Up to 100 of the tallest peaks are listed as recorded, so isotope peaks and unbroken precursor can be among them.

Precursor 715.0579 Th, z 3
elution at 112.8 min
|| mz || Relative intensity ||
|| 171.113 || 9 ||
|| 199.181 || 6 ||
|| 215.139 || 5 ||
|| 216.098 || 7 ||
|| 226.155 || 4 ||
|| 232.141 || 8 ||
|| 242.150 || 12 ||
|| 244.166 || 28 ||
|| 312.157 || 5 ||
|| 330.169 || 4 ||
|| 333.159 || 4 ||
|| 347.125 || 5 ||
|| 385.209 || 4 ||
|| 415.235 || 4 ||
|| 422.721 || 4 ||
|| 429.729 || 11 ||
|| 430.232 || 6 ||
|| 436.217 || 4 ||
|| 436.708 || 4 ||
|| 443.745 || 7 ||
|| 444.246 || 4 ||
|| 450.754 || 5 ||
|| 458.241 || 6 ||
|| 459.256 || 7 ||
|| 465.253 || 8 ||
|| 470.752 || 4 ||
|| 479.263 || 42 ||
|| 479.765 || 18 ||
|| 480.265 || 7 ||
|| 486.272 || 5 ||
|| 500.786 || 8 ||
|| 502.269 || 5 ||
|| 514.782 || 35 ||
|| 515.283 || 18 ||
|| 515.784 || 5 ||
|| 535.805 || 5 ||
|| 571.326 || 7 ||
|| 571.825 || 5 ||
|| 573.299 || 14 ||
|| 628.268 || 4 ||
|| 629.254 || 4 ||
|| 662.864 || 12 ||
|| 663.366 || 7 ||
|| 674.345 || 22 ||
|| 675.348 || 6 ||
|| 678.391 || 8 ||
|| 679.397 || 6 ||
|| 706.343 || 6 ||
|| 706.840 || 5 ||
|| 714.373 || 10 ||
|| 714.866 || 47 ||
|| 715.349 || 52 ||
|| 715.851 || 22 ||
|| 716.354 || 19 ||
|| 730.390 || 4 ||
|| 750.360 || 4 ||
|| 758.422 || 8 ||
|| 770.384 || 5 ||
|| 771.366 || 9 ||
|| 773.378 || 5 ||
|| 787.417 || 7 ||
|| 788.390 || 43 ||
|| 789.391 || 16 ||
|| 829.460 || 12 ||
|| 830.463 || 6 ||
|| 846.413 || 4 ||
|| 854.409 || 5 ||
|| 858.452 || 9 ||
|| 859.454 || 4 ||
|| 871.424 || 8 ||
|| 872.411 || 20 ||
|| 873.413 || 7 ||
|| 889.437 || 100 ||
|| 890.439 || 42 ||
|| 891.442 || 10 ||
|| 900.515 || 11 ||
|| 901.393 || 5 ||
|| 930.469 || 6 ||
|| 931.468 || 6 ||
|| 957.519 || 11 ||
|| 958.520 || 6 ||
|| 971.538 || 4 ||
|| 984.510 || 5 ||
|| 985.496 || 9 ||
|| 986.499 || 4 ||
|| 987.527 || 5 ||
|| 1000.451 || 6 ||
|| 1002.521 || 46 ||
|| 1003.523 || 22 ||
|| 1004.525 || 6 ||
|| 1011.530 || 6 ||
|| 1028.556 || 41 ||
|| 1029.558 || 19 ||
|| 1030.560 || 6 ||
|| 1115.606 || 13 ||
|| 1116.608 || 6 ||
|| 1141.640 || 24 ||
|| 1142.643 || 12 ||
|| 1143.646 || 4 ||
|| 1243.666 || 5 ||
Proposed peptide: AVAIM(ox)K(cam)AAAGALITNTNSQPK
How sure: 90%
Elemental formula: C91H159N27O30S
Precursor mass error: +2.4 ppm
Cleavages seen: 15 of 20
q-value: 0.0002
Measured neutral mass: 2142.152 Da
Residues whose order the peaks leave open: A1-V2, I4-M5, K6-A7, S18-Q19, P20-K21
Fragment matches:
y2: 244.166
y4: 459.256
y5: 573.299
y6: 674.345
y7: 788.390
y8: 889.437
y9: 1002.521
y10: 1115.606
y12: 1243.666
b2: 171.113
b3: 242.150
b5: 502.269
b7: 758.422
b8: 829.460
b8^2+: 415.235
b9^2+: 450.754
b10: 957.519
b10^2+: 479.263
b11: 1028.556
b11^2+: 514.782
b12: 1141.640
b12^2+: 571.326
b14^2+: 678.391
y2-18: 226.155
y7-18: 770.384
y7-17: 771.366
y8-18: 871.424
y8-17: 872.411
y8-18^2+: 436.217
y8-17^2+: 436.708
y9-18: 984.510
y9-17: 985.496
b10-17^2+: 470.752
b11-17: 1011.530
internal IT: 215.139
internal TN: 216.098
internal M(ox)K(cam): 333.159
internal ITNT: 430.232
b10^2+ isotope: 479.765
b10^2+ 2nd isotope: 480.265
b11^2+ isotope: 515.283
b11^2+ 2nd isotope: 515.784
b12^2+ isotope: 571.825
y6 isotope: 675.348
y7 isotope: 789.391
b8 isotope: 830.463
y8-17 isotope: 873.413
y8 isotope: 890.439
y8 2nd isotope: 891.442
b10 isotope: 958.520
y9-17 isotope: 986.499
y9 isotope: 1003.523
y9 2nd isotope: 1004.525
b11 isotope: 1029.558
b11 2nd isotope: 1030.560
y10 isotope: 1116.608
b12 isotope: 1142.643
b12 2nd isotope: 1143.646

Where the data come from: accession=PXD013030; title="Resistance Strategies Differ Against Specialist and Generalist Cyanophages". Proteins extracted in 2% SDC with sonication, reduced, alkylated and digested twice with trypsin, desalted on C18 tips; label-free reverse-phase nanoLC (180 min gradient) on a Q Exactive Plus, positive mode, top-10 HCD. Experimental condition: organism: Synechococcus; treatment: cyanophage infection. Proteins were subjected to digestion with trypsin. Dissociation method: HCD.